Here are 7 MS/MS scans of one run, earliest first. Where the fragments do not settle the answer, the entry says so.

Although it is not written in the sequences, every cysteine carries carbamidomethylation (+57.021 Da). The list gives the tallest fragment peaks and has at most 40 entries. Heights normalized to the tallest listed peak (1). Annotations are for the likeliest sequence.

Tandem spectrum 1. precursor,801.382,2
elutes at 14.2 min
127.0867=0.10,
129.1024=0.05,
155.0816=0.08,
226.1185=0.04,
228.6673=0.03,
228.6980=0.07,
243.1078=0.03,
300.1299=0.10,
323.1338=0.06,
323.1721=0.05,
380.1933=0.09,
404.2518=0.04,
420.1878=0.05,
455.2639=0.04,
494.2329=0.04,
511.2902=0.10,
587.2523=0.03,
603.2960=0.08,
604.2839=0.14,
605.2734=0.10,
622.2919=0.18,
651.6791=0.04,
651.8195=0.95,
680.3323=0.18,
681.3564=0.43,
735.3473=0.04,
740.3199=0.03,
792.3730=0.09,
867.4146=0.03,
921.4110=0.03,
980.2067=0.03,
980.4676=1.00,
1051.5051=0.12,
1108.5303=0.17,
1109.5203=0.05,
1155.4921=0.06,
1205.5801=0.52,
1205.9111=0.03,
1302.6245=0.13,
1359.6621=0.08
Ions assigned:
- 511.2902: y(5)
- 681.3564: y(7)
- 867.4146: y(9)
- 980.4676: y(10)
- 1051.5051: y(11)
- 1108.5303: y(12)
- 1205.5801: y(13)
- 603.2960: y(13)(2+)
- 1302.6245: y(14)
- 651.8195: y(14)(2+)
- 1359.6621: y(15)
- 680.3323: y(15)(2+)
- 243.1078: b(3)
- 300.1299: b(4)
- 494.2329: b(6)
- 622.2919: b(8)
- 735.3473: b(9)
- 792.3730: b(10)
- 921.4110: b(11)
- 129.1024: y(1)-H2O
- 604.2839: b(8)-H2O
- 605.2734: b(8)-NH3
- 127.0867: int. GP-CO
- 155.0816: int. GP
- 226.1185: int. PGA
- 323.1721: int. PPGA
- 380.1933: int. QGPP
Candidate peptides:
1. GGQGPPGAP(ox)GEP(ox)GPP(ox)GPK (0.65)
2. anything else (0.35)

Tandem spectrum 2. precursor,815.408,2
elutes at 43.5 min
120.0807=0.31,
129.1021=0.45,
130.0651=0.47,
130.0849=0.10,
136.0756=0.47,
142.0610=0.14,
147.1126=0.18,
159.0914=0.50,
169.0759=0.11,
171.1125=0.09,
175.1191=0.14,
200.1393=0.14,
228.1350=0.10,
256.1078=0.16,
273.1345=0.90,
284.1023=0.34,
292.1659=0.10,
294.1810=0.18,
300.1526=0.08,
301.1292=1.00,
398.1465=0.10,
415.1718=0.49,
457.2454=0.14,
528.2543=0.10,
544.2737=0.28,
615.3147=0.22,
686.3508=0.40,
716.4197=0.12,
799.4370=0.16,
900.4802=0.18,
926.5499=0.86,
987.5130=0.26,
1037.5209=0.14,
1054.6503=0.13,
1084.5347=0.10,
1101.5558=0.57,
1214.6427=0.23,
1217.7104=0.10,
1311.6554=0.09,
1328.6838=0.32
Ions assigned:
- 147.1126: y(1)
- 294.1810: y(2)
- 457.2454: y(3)
- 544.2737: y(4)
- 615.3147: y(5)
- 686.3508: y(6)
- 799.4370: y(7)
- 900.4802: y(8)
- 987.5130: y(9)
- 1101.5558: y(10)
- 1214.6427: y(11)
- 1328.6838: y(12)
- 301.1292: b(2)
- 415.1718: b(3)
- 528.2543: b(4)
- 129.1021: y(1)-H2O
- 130.0849: y(1)-NH3
- 1084.5347: y(10)-NH3
- 1311.6554: y(12)-NH3
- 284.1023: b(2)-NH3
- 398.1465: b(3)-NH3
- 273.1345: a(2)
- 200.1393: int. NI-CO
- 228.1350: int. NI
- 120.0807: immonium F
- 136.0756: immonium Y
- 159.0914: immonium W
Candidate peptides:
1. NWNINSTIAASYFK with an M+1 precursor (0.99)

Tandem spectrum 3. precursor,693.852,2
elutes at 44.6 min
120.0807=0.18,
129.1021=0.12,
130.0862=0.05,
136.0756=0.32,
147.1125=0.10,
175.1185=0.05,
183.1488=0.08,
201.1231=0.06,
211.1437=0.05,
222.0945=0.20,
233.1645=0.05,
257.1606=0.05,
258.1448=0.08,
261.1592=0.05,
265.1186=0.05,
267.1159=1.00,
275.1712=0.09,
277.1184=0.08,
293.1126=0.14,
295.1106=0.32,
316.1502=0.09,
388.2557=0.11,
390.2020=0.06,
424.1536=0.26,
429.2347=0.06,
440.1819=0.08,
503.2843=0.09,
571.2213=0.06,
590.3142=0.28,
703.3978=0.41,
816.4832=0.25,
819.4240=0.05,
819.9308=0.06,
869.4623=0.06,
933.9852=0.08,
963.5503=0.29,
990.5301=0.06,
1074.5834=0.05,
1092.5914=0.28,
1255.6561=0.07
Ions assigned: no assignments
Candidate peptides: unassigned

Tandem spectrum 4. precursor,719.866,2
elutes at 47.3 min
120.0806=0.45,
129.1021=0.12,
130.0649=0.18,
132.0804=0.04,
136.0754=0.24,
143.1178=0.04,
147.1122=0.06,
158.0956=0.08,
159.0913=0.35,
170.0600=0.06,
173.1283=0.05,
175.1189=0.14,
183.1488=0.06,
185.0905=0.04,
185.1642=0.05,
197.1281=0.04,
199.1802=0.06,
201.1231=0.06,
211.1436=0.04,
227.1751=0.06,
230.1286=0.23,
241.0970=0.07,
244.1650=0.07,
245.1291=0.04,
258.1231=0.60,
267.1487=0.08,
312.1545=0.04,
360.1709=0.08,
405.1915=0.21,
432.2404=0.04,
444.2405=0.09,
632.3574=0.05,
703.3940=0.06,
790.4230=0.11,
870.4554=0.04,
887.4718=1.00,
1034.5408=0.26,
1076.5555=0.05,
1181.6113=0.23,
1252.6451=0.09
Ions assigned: no assignments
Candidate peptides: unidentified

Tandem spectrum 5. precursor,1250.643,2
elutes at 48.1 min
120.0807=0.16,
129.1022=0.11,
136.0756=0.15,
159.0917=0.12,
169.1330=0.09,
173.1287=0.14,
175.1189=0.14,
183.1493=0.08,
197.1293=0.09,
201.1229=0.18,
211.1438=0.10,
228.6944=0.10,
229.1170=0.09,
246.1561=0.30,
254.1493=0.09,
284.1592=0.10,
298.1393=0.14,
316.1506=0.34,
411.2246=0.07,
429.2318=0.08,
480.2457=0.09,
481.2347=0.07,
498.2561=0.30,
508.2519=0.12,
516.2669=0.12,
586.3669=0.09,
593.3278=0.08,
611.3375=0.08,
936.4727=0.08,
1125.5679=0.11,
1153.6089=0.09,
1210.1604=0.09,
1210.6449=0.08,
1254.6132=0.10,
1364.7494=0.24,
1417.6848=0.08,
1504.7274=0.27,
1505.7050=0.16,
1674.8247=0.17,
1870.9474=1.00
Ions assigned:
- 175.1189: y(1)
- 246.1561: y(2)
- 508.2519: y(4)
- 1125.5679: y(9)
- 1254.6132: y(10)
- 1417.6848: y(11)
- 1674.8247: y(14)
- 1870.9474: y(16)
- 201.1229: b(2)
- 316.1506: b(3)
- 429.2318: b(4)
- 516.2669: b(5)
- 298.1393: b(3)-H2O
- 411.2246: b(4)-H2O
- 498.2561: b(5)-H2O
- 611.3375: b(6)-H2O
- 173.1287: a(2)
- 169.1330: int. PV-CO
- 183.1493: int. IP-CO
- 197.1293: int. PV
- 211.1438: int. IP
- 229.1170: int. DL
- 254.1493: int. PVG
- 120.0807: immonium F
- 136.0756: immonium Y
Candidate peptides:
1. TVDLSIPVGLSYEYQNIVFDAR with an M+1 precursor (0.99)

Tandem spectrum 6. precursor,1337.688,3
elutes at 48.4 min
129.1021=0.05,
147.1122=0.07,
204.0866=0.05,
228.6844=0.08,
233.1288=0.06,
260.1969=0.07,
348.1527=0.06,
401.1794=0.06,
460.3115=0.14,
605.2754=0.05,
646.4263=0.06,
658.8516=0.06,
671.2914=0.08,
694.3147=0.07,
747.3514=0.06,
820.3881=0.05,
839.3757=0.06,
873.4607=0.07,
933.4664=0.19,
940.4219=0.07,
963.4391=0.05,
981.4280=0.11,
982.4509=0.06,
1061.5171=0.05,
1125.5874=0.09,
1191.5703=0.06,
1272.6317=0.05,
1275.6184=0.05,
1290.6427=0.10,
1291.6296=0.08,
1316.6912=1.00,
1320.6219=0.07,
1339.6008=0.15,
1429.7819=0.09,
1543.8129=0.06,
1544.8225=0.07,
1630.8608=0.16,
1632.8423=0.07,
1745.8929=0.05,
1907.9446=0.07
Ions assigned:
- 147.1122: y(1)
- 260.1969: y(2)
- 460.3115: y(4)
- 646.4263: y(6)
- 1316.6912: y(12)
- 658.8516: y(12)(2+)
- 1429.7819: y(13)
- 1543.8129: y(14)
- 1630.8608: y(15)
- 694.3147: b(7)
- 981.4280: b(10)
- 1191.5703: b(12)
- 1290.6427: b(13)
- 1745.8929: b(18)
- 129.1021: y(1)-H2O
- 605.2754: b(6)-H2O
- 747.3514: b(8)-H2O
- 963.4391: b(10)-H2O
- 1272.6317: b(13)-H2O
- 348.1527: int. AP(ox)Y
- 671.2914: int. PTDDIE
- 1544.8225: y(14) isotope
Candidate peptides:
1. GIASMYAATDPLVIVDGAP(ox)YSASLSNIPTDDIESVTVLK with an M+1 precursor (0.90)

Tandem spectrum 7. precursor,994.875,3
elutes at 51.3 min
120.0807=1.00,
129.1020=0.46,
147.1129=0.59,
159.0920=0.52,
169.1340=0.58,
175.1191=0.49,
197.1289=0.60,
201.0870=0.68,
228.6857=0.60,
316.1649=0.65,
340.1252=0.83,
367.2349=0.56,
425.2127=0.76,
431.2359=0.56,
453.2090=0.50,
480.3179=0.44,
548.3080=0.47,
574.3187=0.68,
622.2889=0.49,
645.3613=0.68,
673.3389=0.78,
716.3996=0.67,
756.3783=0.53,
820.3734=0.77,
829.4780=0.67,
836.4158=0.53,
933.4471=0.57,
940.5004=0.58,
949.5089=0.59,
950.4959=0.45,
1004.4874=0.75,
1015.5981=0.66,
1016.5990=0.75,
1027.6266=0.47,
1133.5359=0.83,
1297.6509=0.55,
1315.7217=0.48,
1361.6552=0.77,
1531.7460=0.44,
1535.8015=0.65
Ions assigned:
- 175.1191: y(1)
- 431.2359: y(4)
- 673.3389: y(7)
- 820.3734: y(8)
- 1004.4874: y(10)
- 1133.5359: y(11)
- 1361.6552: y(13)
- 1531.7460: y(15)
- 548.3080: b(5)
- 645.3613: b(6)
- 1027.6266: b(10)
- 756.3783: y(8)-CH4SO
- 940.5004: y(10)-CH4SO
- 1297.6509: y(13)-CH4SO
- 1315.7217: y(27)-H2O(2+)
- 316.1649: b(3)-H2O
- 367.2349: int. PVGL
- 480.3179: int. PVGLL
- 120.0807: immonium F
Candidate peptides:
1. FSVLTPVGLLPIAAAGIDIEALM(ox)NGANAAR with an M+1 precursor (0.90)

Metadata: Digestion: trypsin. Instrument used: Q Exactive HF. Fragmentation used: HCD.